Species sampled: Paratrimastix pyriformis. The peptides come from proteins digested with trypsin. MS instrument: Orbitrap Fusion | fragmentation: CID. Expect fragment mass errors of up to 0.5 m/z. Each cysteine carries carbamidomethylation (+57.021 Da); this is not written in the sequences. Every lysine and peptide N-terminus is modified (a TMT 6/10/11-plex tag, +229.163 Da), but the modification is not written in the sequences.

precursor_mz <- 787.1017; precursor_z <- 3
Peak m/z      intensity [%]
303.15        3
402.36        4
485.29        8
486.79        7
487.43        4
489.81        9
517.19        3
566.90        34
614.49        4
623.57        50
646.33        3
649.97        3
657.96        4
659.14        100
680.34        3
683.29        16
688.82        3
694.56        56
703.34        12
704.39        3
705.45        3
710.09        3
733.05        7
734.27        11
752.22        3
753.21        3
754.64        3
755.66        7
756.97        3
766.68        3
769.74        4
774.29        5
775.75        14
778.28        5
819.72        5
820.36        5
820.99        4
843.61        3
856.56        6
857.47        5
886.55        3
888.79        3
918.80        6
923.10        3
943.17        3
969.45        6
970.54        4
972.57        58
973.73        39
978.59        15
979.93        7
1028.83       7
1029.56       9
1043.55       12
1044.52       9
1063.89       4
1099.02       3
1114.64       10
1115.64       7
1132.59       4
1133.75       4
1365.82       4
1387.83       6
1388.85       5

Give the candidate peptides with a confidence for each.
SAEPLELYIAAPTAGMIVGAR
How sure: 99%

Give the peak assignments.
  303.15 y3
  402.36 y4
  646.33 y6
  703.34 y7
  972.57 y10
  486.79 y10^2
  1043.55 y11
  1114.64 y12
  856.56 b6
  485.29 b7^2
  1132.59 b8
  566.90 b8^2
  623.57 b9^2
  659.14 b10^2
  1387.83 b11
  694.56 b11^2
  923.10 b16^2
  1029.56 b18^2
  734.27 b12-H2O^2
  704.39 y7 13C
  973.73 y10 13C
  1044.52 y11 13C
  1115.64 y12 13C
  1133.75 b8 13C
  1388.85 b11 13C